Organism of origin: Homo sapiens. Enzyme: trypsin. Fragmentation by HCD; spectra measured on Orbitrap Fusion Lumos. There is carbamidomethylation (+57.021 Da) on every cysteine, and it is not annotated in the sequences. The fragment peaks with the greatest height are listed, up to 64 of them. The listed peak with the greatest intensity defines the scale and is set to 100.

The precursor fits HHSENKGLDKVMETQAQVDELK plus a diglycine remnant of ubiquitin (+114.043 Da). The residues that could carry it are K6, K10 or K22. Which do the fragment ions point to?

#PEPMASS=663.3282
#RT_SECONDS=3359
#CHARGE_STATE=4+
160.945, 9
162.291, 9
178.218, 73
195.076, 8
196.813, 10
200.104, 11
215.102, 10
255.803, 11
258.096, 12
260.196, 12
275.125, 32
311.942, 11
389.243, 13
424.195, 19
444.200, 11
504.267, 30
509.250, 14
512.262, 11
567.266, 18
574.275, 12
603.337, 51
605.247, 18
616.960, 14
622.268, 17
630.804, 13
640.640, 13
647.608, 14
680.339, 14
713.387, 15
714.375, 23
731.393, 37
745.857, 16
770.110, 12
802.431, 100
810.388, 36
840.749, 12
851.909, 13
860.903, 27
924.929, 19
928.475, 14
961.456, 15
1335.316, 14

The modified site is K6, giving HHSENK(+114.04)GLDKVMETQAQVDELK. Agreement with b6^2 at 424.195 and b8^2 at 509.250 is found for K6 but not for K10. The fragment evidence, y5 at 603.337, y6 at 731.393 and y7 at 802.431, agrees with K6 but not with K22.

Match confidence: 85%
Other contenders: HHSENKGLDK(+114.04)VMETQAQVDELK 15%
Fragment assignments, taking the likeliest candidate:
- y2, 260.196
- y3, 389.243
- y4, 504.267
- y5, 603.337
- y6, 731.393
- y7, 802.431
- b2, 275.125
- b5, 605.247
- b6^2, 424.195
- b8^2, 509.250
- b10^2, 630.804
- b11^2, 680.339
- b12^2, 745.857
- b13^2, 810.388
- b14^2, 860.903
- b14^3, 574.275
- b15^2, 924.929
- b15^3, 616.960
- b16^3, 640.640
- y6-18, 713.387
- y6-17, 714.375
- b14-18^2, 851.909
- int QA, 200.104
- int VD, 215.102